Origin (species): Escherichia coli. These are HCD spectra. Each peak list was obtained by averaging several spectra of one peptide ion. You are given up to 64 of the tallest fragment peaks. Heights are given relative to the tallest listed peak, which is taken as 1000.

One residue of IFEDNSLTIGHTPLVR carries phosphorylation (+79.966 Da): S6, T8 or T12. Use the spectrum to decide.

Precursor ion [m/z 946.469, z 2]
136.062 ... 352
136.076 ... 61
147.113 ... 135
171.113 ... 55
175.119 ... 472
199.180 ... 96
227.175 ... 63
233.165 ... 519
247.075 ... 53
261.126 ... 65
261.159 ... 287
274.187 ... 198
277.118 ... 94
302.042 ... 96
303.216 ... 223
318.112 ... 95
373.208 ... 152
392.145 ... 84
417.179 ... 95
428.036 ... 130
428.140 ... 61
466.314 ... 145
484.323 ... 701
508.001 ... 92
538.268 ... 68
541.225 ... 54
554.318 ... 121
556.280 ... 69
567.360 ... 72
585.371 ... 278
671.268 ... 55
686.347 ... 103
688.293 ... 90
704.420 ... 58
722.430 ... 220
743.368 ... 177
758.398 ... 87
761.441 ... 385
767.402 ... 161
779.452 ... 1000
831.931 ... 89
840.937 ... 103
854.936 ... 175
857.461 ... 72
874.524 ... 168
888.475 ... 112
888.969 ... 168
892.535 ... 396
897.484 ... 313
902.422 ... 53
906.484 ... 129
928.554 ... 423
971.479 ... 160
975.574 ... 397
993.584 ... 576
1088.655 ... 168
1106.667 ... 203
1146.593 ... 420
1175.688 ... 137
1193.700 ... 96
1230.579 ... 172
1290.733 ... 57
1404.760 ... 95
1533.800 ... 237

Ion evidence (y_9 at 993.584 and y_10 at 1106.667) fits S6, not T8. With the modification on S6 there is a fit to y_7 at 779.452, y_8 at 892.535 and y_9 at 993.584; with it on T12 there is not. IFEDNS(+79.97)LTIGHTPLVR, with S6 as the site.

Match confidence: 85%
Other contenders: IFEDNSLT(+79.97)IGHTPLVR, 10%
Interpreted peaks (first sequence):
internal IG: 171.11
y_1: 175.12
a_2: 233.17
b_2: 261.16
y_2: 274.19
internal FE: 277.12
internal FED: 392.15
y_4-18: 466.31
y_4: 484.32
y_5-18: 567.36
y_5: 585.37
b_6-98: 688.29
y_6-18: 704.42
y_6: 722.43
y_7-18: 761.44
y_14-98^2+: 767.40
y_7: 779.45
y_15-98^2+: 840.94
y_8-18: 874.52
y_8: 892.54
p-98^2+: 897.48
b_8-98: 902.42
y_9-18: 975.57
y_9: 993.58
y_10-18: 1088.66
y_10: 1106.67
y_11-98: 1175.69
y_13-98: 1404.76
y_14-98: 1533.80